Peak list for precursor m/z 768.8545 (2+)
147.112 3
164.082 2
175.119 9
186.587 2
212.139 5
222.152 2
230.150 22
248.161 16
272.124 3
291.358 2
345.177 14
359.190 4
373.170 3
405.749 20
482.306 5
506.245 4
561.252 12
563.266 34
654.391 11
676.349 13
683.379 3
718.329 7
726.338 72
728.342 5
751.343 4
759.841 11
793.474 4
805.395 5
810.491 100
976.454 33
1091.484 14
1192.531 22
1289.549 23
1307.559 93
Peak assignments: 147.112 = y1 +K, 248.161 = y2 +T, 506.245 = y4 +EE, 563.266 = y5 +G, 676.349 = y6 +I, 805.395 = y7 +E, 976.454 = y9 +GN, 1091.484 = y10 +D, 1192.531 = y11 +T, 1307.559 = y12 +D, 718.329 = y13²⁺ +K, 230.150 = b2 +TK, 345.177 = b3 +D, 561.252 = b5 +TD, 1289.549 = b12, 359.190 = y3-H2O, 212.139 = b2-H2O, 759.841 = prec-H2O²⁺
Candidate sequences:
1. TKDTDGNEIGEETK (prob. 0.99)
Chemical formula: C61H101N17O29
Theoretical neutral mass: 1535.6951 Da
Error: -0.4 ppm
Bonds covered: 11 of 13

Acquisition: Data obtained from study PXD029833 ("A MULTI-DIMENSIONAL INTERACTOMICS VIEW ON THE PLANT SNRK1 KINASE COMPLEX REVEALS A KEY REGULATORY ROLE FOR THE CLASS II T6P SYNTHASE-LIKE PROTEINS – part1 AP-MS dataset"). Sampled organism(s): Arabidopsis thaliana. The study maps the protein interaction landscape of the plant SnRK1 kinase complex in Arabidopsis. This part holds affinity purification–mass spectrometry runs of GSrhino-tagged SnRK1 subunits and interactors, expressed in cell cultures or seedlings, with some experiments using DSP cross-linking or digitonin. Enzymatic digestion was performed using trypsin.